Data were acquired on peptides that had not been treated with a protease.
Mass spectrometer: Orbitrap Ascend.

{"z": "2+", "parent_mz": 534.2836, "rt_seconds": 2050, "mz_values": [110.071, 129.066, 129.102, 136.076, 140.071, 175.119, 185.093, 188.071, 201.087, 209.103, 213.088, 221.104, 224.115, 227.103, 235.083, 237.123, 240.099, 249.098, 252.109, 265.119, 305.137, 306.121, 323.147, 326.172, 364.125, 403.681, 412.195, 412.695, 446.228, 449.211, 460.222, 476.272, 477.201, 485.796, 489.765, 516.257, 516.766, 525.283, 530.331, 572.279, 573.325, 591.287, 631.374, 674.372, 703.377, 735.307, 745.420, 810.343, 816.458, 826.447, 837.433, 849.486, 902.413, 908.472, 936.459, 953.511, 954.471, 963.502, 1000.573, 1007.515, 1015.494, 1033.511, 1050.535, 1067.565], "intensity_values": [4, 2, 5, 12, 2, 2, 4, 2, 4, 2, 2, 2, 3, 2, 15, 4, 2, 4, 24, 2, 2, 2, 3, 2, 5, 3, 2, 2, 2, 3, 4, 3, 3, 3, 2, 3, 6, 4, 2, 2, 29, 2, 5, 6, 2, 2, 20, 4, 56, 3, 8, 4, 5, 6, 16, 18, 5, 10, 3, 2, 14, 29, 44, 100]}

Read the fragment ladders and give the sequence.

The neutral mass is 1066.553 Da for the 2+ precursor at m/z 534.2836.

The y-ion series, read from the C-terminus, with a start of 19.018 (water plus a proton):
y 530.331: +511.313 = an open gap
y 631.374: +101.043 = T
y 745.420: +114.046 = N
y 816.458: +71.038 = A
y 953.511: +137.053 = H
Remaining mass between the last y ion and MH+: 114.05 = N

The b series goes from the N-terminus, and its starting value is a proton (1.007):
b2 252.109: +251.102 = perhaps H + N (order unknown)
b3 323.147: +71.038 = A
b 936.459: +613.312 = an open gap
Taking water and the last b ion from MH+ leaves 113.09 = L/I

b 936.459 plus y 530.331 differs from the neutral mass plus two protons by 398.22 = an open gap

These steps get as far as NHANT[398.22 Da]L, leaving the gaps open. Mass does not tell L from I, so L stands for either.

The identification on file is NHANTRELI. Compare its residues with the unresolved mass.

The gap of 398.22 is REL, calculated 398.228.
Whole peptide: calculated 1066.552 Da, measured 1066.553.

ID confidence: 0.99
Ions assigned:
110.071  imm. H
224.115  a2
235.083  b2-17
252.109  b2
305.137  b3-18
306.121  b3-17
323.147  b3
403.681  b7-17^2
412.195  b7^2
460.222  b8-17^2
525.283  prec-18^2
530.331  y4
631.374  y5
745.420  y6
816.458  y7
908.472  a8
936.459  b8
953.511  y8
1067.565  prec